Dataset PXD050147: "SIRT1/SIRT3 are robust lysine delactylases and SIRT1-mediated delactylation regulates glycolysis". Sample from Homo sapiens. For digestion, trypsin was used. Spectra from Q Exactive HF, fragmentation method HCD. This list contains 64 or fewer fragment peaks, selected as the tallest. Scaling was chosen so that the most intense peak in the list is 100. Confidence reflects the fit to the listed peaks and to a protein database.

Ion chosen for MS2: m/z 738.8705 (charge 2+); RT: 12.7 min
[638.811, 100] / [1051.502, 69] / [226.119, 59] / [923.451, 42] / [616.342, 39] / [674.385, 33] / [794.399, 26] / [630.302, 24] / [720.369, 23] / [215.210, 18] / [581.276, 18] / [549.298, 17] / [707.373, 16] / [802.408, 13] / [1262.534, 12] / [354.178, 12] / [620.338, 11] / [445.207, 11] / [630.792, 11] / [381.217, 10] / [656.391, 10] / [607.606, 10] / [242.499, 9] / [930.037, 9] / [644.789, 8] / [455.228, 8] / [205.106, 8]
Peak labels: 226.119 -> int(PQ), 354.178 -> int(PQQ), 549.298 -> y4, 581.276 -> y10-H2O^2+, 620.338 -> y5, 630.302 -> y11-NH3^2+, 638.811 -> y11^2+, 707.373 -> y6, 794.399 -> y7, 923.451 -> y8, 1051.502 -> y9
ID: LSPQQESSASSK[+72.0211]R, probability 0.85
Modified residues: lactylation on K12
Precursor error: +3.3 ppm
Share of listed intensity explained: 63%
Source protein: Zinc finger protein 40 (HIVEP1, P15822)
Protein's organism: Homo sapiens
Precursor neutral mass: 1475.726 Da
Stretches of unproven order: L1-S2, P3-Q4, S10-R13